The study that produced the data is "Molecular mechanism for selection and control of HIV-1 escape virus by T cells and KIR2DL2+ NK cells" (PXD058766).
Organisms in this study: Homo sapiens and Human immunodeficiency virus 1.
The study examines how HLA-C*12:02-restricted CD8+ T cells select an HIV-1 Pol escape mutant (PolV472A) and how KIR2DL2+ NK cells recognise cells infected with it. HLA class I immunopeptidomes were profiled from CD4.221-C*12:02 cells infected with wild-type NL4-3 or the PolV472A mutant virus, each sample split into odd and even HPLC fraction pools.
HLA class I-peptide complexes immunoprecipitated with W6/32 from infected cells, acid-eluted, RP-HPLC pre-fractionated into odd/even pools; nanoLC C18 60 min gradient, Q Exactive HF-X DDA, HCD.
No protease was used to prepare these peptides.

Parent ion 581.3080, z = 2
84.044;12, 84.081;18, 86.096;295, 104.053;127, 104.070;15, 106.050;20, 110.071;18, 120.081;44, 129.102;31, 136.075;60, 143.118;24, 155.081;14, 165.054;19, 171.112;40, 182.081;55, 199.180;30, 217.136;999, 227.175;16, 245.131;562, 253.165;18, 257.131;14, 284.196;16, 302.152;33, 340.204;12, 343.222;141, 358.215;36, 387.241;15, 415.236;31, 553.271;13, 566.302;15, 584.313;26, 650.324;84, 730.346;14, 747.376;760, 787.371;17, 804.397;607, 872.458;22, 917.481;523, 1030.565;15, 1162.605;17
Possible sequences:
* MIIGPPRTNY	99%
Mods: none
Precursor error: +0.2 ppm
Intensity explained: 91%
Source protein: Ubiquitin-conjugating enzyme E2 variant 2 (UBE2V2, Q15819)
Position in protein: 49-58
Protein's organism: Homo sapiens
Precursor neutral mass: 1160.601 Da
Interpreted peaks: 182.08 y1; 553.27 y4; 650.32 y5; 747.38 y6; 804.40 y7; 917.48 y8; 1030.57 y9; 245.13 b2; 358.22 b3; 415.24 b4; 730.35 y6-NH3; 787.37 y7-NH3; 340.20 b3-H2O; 217.14 a2; 387.24 a4; 143.12 internal IG-CO; 155.08 internal GP; 171.11 internal IG; 199.18 internal II-CO; 227.18 internal II; 284.20 internal IIG; 566.30 internal PPRTN; 86.10 immonium L/I; 104.05 immonium M; 136.08 immonium Y